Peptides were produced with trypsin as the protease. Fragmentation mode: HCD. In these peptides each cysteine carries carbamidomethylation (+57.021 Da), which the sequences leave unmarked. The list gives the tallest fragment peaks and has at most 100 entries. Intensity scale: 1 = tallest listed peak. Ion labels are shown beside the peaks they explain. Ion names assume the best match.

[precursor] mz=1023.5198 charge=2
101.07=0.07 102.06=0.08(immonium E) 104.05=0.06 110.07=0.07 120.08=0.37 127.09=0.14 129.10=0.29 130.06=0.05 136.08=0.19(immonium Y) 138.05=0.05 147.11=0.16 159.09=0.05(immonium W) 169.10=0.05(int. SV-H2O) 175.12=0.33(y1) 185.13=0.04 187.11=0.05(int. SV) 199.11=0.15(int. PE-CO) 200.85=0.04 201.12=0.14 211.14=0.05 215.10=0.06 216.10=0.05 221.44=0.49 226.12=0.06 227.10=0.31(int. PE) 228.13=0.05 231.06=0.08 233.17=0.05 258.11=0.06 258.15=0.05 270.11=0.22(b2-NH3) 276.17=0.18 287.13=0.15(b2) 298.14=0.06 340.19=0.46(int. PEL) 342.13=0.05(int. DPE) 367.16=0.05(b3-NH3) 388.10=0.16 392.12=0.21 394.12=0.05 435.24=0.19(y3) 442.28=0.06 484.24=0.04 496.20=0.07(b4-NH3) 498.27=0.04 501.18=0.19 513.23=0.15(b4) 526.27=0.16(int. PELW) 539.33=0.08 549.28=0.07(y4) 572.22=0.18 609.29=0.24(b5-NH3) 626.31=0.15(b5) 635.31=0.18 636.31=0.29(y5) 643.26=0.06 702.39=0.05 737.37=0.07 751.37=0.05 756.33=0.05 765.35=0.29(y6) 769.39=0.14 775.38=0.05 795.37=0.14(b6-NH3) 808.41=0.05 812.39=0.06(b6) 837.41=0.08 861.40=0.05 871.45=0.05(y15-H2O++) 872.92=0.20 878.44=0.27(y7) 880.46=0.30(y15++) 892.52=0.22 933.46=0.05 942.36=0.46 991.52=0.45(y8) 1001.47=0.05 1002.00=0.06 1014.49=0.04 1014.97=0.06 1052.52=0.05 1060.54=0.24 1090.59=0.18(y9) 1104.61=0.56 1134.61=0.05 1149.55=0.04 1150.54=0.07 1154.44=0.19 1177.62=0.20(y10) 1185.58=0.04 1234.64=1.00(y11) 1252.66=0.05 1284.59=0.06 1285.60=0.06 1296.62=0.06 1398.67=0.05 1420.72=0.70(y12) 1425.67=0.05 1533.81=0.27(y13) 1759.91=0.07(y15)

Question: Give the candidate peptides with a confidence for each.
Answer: (carb)-KDPELWGSVLLESNPYR, high, 99%

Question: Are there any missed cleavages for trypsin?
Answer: 1, after K1.

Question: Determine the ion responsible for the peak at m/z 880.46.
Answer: At m/z 880.46: y15++, corresponding to the last 15 residues (PELWGSVLLESNPYR), charge 2+.

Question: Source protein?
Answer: Clathrin heavy chain 1 (CLTC, Q00610), residues 951 to 967.

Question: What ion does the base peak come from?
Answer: Peak at m/z 1234.64, assigned y11: the last 11 residues (GSVLLESNPYR), charge 1+.